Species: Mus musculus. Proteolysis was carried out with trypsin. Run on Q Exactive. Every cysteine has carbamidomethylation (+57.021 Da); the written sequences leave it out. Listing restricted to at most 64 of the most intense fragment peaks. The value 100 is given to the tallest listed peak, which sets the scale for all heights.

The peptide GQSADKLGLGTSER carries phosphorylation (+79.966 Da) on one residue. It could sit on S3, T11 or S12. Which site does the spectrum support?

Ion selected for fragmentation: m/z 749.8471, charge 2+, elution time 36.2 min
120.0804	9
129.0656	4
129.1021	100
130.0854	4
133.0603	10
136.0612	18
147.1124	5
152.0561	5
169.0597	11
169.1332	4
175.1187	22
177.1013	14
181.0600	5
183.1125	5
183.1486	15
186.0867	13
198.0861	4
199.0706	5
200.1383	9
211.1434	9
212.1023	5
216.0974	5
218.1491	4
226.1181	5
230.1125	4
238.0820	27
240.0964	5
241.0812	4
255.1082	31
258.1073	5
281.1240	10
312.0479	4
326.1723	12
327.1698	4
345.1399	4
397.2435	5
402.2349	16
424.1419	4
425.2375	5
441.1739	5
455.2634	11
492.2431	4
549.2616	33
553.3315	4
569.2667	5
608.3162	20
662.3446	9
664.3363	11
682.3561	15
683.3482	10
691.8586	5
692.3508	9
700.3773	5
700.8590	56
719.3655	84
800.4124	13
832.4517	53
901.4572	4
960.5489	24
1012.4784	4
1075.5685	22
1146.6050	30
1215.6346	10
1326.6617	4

Checked against y(5) at 549.2616, y(7) at 719.3655 and y(8) at 832.4517: S3 fits, no fit for T11. Evidence: y(5) at 549.2616, y(7) at 719.3655 and y(8) at 832.4517. Fits S3. Does not fit S12. S3 carries the modification: GQS(ph)ADKLGLGTSER.

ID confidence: 99%
Fragment assignments: 169.0597: b(2)-NH3, 175.1187: y(1), 186.0867: b(2), 255.1082: b(3)-H3PO4, 441.1739: b(5)-H3PO4, 492.2431: y(4), 549.2616: y(5), 569.2667: b(6)-H3PO4, 608.3162: y(12)-H3PO4(2+), 662.3446: y(6), 682.3561: b(7)-H3PO4, 700.8590: precursor-H3PO4(2+), 719.3655: y(7), 832.4517: y(8), 960.5489: y(9), 1075.5685: y(10), 1146.6050: y(11), 1215.6346: y(12)-H3PO4